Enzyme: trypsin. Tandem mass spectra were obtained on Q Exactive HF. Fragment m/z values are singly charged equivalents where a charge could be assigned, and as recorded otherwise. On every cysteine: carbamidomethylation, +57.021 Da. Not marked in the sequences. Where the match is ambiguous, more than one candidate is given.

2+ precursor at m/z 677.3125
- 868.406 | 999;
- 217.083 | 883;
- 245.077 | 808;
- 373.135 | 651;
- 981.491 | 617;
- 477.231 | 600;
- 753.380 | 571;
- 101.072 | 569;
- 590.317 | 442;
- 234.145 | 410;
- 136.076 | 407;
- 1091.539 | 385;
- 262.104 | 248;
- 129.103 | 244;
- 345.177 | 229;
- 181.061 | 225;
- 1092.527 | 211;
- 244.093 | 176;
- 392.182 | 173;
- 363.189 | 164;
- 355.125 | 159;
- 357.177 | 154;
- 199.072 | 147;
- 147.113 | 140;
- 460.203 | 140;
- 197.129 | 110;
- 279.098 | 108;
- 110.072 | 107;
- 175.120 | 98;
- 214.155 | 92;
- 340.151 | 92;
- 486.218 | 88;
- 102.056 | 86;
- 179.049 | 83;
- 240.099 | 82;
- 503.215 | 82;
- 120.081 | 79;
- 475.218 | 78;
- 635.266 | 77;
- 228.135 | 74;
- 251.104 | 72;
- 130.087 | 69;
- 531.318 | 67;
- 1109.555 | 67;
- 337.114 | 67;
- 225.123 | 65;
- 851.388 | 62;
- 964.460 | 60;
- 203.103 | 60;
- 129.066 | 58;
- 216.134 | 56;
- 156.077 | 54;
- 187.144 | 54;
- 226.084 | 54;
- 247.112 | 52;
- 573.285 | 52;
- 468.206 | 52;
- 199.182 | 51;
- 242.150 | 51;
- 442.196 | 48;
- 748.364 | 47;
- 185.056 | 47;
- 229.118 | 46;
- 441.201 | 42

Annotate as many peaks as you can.
147.113 y1 +K
234.145 y2 +S
363.189 y3 +E
477.231 y4 +N
590.317 y5 +L
753.380 y6 +Y
868.406 y7 +D
981.491 y8 +L
1109.555 y9 +Q
245.077 b2 +DE
373.135 b3 +Q
486.218 b4 +L
129.103 y1-H2O
130.087 y1-NH3
216.134 y2-H2O
345.177 y3-H2O
460.203 y4-NH3
573.285 y5-NH3
851.388 y7-NH3
964.460 y8-NH3
1091.539 y9-H2O
1092.527 y9-NH3
355.125 b3-H2O
468.206 b4-H2O
217.083 a2
214.155 internal QL-CO
226.084 internal NE-H2O
228.135 internal LN
229.118 internal LD
242.150 internal QL
244.093 internal NE
251.104 internal DY-CO
279.098 internal DY
357.177 internal QLD
392.182 internal LDY
101.072 Imm-Q
102.056 Imm-E
136.076 Imm-Y

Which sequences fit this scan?
DEQLDYLNESK
Estimated probability: 0.99

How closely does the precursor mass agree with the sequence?
The calculated m/z comes out at 677.3121, for an error of +0.6 ppm.

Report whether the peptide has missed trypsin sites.
None.

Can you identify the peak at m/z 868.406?
The peak at m/z 868.406 comes from y7, that is, the last 7 residues (DYLNESK), charge 1+.

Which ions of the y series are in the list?
y1, y2, y3, y4, y5, y6, y7, y8 and y9.